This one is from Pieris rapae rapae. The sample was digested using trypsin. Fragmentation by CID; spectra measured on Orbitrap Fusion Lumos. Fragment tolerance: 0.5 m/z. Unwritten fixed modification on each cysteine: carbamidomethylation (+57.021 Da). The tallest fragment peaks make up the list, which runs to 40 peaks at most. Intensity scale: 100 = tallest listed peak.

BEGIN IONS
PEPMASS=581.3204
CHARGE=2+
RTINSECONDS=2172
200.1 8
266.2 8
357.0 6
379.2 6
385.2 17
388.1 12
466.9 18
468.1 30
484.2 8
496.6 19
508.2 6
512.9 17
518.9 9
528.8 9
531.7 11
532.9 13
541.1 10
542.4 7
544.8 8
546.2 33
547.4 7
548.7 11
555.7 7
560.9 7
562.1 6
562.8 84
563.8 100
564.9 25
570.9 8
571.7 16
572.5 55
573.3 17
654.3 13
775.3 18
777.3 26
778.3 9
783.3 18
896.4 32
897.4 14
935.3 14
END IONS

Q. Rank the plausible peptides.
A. HKIEGPDLPR (very high)

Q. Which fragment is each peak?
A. y3 at 385.2, y6 at 654.3, y7 at 783.3, y8 at 896.4, y9^2 at 512.9, b2 at 266.2, b3 at 379.2, b4 at 508.2, b7 at 777.3, precursor-18^2 at 572.5, b7 iso1 at 778.3, y8 iso1 at 897.4

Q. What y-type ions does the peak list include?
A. y3, y6, y7, y8 and y9.